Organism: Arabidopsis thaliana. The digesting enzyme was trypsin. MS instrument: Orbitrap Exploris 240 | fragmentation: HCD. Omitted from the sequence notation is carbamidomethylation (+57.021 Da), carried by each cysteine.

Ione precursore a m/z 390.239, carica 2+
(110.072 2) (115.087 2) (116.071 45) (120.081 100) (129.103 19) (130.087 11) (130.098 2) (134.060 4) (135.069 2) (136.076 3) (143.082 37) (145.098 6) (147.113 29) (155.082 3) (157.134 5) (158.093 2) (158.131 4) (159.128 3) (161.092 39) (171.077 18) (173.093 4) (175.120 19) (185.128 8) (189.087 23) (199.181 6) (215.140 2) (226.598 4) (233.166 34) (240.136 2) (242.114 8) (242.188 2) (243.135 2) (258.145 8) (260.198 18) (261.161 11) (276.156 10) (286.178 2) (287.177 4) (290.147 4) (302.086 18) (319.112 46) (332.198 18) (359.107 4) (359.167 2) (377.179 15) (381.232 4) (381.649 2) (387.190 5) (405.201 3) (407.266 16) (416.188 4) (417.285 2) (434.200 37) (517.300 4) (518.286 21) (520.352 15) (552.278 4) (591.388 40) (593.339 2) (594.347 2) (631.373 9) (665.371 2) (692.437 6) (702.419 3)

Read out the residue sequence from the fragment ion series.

The neutral mass of the precursor (m/z 390.239, 2+) is 778.463 Da.

y ions read from the C-terminal end; the starting point is water plus a proton (19.018):
y1 147.113: +128.095 = K
y2 260.198: +113.085 = L/I
y3 407.266: +147.068 = F
y4 520.352: +113.086 = L/I
y5 591.388: +71.036 = A
y6 692.437: +101.049 = T
The whole peptide (MH+) lies 87.03 above the last y ion, matching S

We match the spectrum to STALFIK, calculated mass 778.459 Da. The mass differences alone cannot distinguish L from I.

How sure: 99%
Peak annotations:
- imm F, 120.081
- y1-H2O, 129.103
- y1-NH3, 130.087
- internal-TA-CO, 145.098
- y1, 147.113
- internal-TA-H2O, 155.082
- internal-AL-CO, 157.134
- a2, 161.092
- b2-H2O, 171.077
- internal-TA, 173.093
- internal-AL, 185.128
- b2, 189.087
- internal-LF-CO, 233.166
- b3-H2O, 242.114
- y2-H2O, 242.188
- y2, 260.198
- internal-LF, 261.161
- internal-TAL, 286.178
- internal-ALF, 332.198
- prec-H2O²⁺, 381.232
- y3, 407.266
- y4, 520.352
- y5, 591.388
- y6, 692.437